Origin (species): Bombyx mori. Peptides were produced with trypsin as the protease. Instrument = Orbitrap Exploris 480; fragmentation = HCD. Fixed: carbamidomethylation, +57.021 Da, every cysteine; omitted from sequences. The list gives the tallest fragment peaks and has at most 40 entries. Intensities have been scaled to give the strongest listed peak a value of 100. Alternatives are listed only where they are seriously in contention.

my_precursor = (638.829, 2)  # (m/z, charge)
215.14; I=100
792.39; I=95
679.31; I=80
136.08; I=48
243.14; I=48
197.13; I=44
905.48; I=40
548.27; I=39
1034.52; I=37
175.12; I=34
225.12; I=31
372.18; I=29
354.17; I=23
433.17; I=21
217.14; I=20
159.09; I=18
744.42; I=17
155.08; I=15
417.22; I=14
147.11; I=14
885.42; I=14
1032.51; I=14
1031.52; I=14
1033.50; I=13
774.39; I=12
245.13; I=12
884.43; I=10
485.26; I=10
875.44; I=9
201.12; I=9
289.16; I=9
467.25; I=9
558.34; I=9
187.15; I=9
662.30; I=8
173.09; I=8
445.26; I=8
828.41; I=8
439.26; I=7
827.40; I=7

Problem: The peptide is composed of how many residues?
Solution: Length: 10 residues.

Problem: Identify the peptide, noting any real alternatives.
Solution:
  ELEILMMQNR (confidence 0.99)

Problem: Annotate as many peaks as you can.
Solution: y1 (175.12), y2 (289.16), y3 (417.22), y4 (548.27), y5 (679.31), y6 (792.39), y7 (905.48), y8 (1034.52), b2 (243.14), b3 (372.18), b4 (485.26), b2-18 (225.12), b3-18 (354.17), b4-18 (467.25), a2 (215.14), int LM-28 (217.14), int LM (245.13)

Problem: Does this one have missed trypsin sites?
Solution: No missed sites.